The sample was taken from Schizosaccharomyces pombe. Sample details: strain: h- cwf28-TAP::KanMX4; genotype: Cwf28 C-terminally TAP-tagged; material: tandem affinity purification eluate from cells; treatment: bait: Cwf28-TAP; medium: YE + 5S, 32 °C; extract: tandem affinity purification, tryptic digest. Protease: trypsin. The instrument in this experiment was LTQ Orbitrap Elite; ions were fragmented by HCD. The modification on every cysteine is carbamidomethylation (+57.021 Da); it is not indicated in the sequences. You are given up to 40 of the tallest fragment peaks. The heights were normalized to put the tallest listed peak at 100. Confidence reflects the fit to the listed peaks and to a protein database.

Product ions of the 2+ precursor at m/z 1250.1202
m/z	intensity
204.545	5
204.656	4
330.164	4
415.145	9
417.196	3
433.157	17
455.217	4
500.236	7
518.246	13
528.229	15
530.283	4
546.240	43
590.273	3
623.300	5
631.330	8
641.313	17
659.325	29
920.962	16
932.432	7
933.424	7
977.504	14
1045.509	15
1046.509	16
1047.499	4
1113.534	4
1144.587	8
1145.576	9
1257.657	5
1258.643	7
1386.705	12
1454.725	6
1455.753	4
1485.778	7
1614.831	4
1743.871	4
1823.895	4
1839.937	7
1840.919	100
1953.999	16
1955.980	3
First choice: ESTDILPEEVQ[Deamidated]LVLNDLNDDVK
Est. probability: 95%
Mods: deamidation on Q11
Elemental formula: C107H175N25O43
Intensity explained: 85%
Backbone bonds with an ion: 11 of 21
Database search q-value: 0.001
Source protein: Pre-mRNA-splicing factor cwf28 (cwf28, O43031)
Residues: 130-151
Taxon: Schizosaccharomyces pombe
Precursor neutral mass: 2498.226 Da
Interpreted peaks:
- 590.27: y5
- 932.43: y8
- 1045.51: y9
- 1144.59: y10
- 1386.71: y12
- 1485.78: y13
- 1614.83: y14
- 1743.87: y15
- 1840.92: y16
- 920.96: y16²⁺
- 1954.00: y17
- 977.50: y17²⁺
- 433.16: b4
- 546.24: b5
- 659.33: b6
- 1113.53: b10
- 1454.73: b13
- 1823.90: y16-NH3
- 415.15: b4-H2O
- 528.23: b5-H2O
- 641.31: b6-H2O
- 518.25: a5
- 631.33: a6
- 330.16: int. TDI
- 417.20: int. STDI
- 455.22: int. PEEV
- 1046.51: y9+i